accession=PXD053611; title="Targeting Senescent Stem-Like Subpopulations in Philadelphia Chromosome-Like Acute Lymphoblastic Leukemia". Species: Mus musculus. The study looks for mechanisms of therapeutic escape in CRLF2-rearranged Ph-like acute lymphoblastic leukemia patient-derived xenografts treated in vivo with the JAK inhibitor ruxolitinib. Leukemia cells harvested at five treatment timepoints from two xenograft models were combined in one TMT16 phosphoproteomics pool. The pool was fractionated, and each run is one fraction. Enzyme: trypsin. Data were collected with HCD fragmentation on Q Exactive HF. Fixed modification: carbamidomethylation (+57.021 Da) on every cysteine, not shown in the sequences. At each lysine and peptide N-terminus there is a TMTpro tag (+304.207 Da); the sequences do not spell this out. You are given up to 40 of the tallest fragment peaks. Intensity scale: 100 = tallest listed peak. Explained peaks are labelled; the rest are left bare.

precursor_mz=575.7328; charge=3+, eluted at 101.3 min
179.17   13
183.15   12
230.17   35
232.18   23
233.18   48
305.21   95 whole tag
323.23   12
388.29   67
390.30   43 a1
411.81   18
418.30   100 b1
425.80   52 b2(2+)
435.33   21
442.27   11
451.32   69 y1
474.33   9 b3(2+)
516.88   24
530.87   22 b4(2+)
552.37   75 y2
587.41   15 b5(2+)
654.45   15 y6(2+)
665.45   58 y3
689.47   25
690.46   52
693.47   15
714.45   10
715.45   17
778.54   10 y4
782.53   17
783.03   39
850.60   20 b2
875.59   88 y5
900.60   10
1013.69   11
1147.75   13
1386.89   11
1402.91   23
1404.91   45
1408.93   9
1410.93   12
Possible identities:
#1 LKPILTK [0.99]
Modifications: only the fixed ones
Chemical formula: C63[13C]21H148N12[15N]6O18
Theoretical neutral mass: 1724.1746 Da
Precursor mass error: +1.2 ppm
Intensity explained: 53%
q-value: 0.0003
Species: Mus musculus
Measured neutral mass: 1724.177 Da